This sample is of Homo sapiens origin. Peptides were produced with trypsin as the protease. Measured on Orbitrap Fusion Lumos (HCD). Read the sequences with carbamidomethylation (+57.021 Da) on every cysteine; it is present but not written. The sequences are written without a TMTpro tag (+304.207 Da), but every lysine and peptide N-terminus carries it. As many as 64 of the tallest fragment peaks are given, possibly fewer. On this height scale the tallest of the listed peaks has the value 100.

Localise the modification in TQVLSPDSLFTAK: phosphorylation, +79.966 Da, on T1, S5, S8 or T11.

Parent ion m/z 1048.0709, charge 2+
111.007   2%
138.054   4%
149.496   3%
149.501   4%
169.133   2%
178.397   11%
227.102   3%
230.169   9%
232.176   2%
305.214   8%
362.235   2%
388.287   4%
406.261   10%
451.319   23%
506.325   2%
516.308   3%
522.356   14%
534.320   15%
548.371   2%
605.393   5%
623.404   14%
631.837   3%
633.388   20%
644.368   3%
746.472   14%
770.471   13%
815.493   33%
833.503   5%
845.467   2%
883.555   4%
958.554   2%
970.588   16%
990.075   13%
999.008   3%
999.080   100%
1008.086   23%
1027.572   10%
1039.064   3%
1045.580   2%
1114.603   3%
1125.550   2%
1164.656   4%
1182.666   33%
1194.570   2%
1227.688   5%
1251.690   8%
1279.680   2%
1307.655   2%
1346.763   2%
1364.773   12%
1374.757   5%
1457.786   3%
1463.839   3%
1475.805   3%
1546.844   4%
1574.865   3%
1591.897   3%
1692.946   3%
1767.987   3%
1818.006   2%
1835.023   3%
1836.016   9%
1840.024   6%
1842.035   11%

So it is S5: TQVLS(ph)PDSLFTAK. The signal assigned to y6 at 970.588, b7 at 1125.550 and y8 at 1182.666 is compatible with S5 and not with S8. Take b2 at 534.320, b3 at 633.388 and b4 at 746.472: this evidence fits S5 and not T1. The assignment to S5 agrees with y3 at 623.404, y6 at 970.588 and y8 at 1182.666, while the assignment to T11 does not.

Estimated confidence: secure
Peak annotations: 305.21 intact tag, 406.26 b1, 451.32 y1, 506.33 a2, 516.31 b2-H2O, 522.36 y2, 534.32 b2, 605.39 a3, 623.40 y3, 633.39 b3, 746.47 b4, 770.47 y4, 815.49 b5-H3PO4, 883.56 y5, 970.59 y6, 999.08 prec-H3PO4(2+), 1027.57 b7-H3PO4, 1039.06 prec-H2O(2+), 1114.60 b8-H3PO4, 1125.55 b7, 1164.66 y8-H2O, 1182.67 y8, 1194.57 b8-H2O, 1227.69 b9-H3PO4, 1251.69 y9-H3PO4, 1307.66 b9-H2O, 1364.77 y10-H3PO4, 1374.76 b10-H3PO4, 1463.84 y11-H3PO4, 1475.81 b11-H3PO4, 1546.84 b12-H3PO4, 1591.90 y12-H3PO4